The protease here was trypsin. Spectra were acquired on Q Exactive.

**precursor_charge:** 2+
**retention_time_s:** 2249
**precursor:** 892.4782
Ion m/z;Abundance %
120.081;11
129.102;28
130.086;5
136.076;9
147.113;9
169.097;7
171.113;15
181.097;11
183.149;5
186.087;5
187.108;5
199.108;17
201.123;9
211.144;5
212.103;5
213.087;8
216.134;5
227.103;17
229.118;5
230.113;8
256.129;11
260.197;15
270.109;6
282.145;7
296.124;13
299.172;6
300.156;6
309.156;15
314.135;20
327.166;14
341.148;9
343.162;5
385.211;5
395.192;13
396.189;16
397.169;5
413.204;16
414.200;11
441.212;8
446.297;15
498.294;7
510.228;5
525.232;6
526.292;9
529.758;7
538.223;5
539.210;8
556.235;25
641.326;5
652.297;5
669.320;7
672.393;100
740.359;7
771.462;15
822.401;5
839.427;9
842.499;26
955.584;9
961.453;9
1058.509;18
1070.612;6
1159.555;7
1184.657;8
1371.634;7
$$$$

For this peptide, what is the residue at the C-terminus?
K, that is, lysine.

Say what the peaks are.
147.11 (y1) | 260.20 (y2) | 446.30 (y4) | 672.39 (y6) | 771.46 (y7) | 842.50 (y8) | 955.58 (y9) | 1070.61 (y10) | 1184.66 (y11) | 129.10 (y1-H2O) | 130.09 (y1-NH3) | 256.13 (b3-H2O) | 296.12 (int. PES-H2O) | 300.16 (int. DIA) | 309.16 (int. PTQ-H2O) | 314.14 (int. PES) | 327.17 (int. PTQ) | 343.16 (int. NDI) | 385.21 (int. SVPT) | 413.20 (int. VPES) | 414.20 (int. NDIA) | 441.21 (int. PTQN) | 556.24 (int. PTQND) | 669.32 (int. PTQNDI)

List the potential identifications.
SSVPTQNDIAVPESVLK
Estimated confidence: confident, 98%

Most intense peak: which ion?
The ion at m/z 672.393 is y6, corresponding to the last 6 residues (PESVLK), charge 1+.

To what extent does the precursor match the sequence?
Error +3.1 ppm vs. calculated m/z 892.4754.

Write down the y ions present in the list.
y1, y2, y4, y6, y7, y8, y9, y10 and y11.

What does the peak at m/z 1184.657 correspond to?
Ion: y11. m/z: 1184.657. Corresponds to the last 11 residues (NDIAVPESVLK), charge 1+.